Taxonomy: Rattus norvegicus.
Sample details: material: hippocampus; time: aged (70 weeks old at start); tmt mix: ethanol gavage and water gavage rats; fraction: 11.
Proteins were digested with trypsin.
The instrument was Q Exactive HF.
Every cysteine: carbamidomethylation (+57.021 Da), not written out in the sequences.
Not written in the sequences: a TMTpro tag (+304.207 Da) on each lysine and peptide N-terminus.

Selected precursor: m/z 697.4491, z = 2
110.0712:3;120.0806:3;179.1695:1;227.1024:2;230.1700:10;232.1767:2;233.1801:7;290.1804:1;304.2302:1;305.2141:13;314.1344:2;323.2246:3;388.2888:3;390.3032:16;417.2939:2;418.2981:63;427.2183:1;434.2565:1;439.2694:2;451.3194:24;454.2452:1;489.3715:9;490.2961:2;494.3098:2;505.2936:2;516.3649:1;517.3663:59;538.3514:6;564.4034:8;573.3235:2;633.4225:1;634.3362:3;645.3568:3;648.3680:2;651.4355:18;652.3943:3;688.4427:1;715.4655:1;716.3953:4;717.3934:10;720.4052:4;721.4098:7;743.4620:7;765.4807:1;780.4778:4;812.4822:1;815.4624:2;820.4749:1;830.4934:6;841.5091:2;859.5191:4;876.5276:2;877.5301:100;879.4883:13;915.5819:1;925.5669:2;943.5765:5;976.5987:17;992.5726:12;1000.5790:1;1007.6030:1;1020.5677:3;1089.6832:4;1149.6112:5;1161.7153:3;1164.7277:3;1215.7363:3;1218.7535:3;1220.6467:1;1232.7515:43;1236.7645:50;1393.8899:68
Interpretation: LVPESLK 0.99
PTMs: only the fixed ones
Mass error: -0.1 ppm
Bond coverage: 6 of 6
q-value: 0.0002
Annotated peaks: 227.1024 [internal PE]; 305.2141 [whole tag]; 314.1344 [internal PES]; 390.3032 [a1]; 418.2981 [b1]; 427.2183 [internal PESL]; 439.2694 [y5^2+]; 451.3194 [y1]; 489.3715 [a2]; 517.3663 [b2]; 564.4034 [y2]; 633.4225 [y3-18]; 651.4355 [y3]; 688.4427 [precursor-18^2+]; 715.4655 [a4]; 743.4620 [b4]; 780.4778 [y4]; 812.4822 [b5-18]; 830.4934 [b5]; 859.5191 [y5-18]; 877.5301 [y5]; 915.5819 [a6]; 925.5669 [b6-18]; 943.5765 [b6]; 976.5987 [y6]; 1393.8899 [precursor]